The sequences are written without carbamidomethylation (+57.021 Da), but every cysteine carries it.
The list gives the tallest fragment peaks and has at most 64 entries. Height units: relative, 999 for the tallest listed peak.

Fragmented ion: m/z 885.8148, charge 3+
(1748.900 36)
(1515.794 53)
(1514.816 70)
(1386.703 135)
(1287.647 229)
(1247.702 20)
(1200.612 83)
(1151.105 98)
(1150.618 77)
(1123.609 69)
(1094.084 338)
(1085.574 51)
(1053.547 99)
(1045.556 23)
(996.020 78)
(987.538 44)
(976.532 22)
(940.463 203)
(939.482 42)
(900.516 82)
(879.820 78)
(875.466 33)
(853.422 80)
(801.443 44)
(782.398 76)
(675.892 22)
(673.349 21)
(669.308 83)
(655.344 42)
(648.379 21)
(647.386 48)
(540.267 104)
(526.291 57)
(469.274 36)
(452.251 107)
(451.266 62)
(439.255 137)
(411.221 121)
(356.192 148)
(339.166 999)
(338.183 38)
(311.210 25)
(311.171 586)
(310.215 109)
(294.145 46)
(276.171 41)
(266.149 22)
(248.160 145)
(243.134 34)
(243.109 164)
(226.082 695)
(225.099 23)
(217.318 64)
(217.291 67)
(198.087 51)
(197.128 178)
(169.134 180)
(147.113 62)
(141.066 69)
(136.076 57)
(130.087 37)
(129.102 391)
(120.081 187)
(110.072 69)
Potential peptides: unknown
Precursor neutral mass: 2654.423 Da

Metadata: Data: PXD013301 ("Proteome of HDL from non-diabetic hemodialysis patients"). Source species: Homo sapiens. Experimental condition: material: HDL from plasma; clinical group: hemodialysis, non-diabetic. Protein digestion was performed with trypsin. Mass spectrometer: Q Exactive.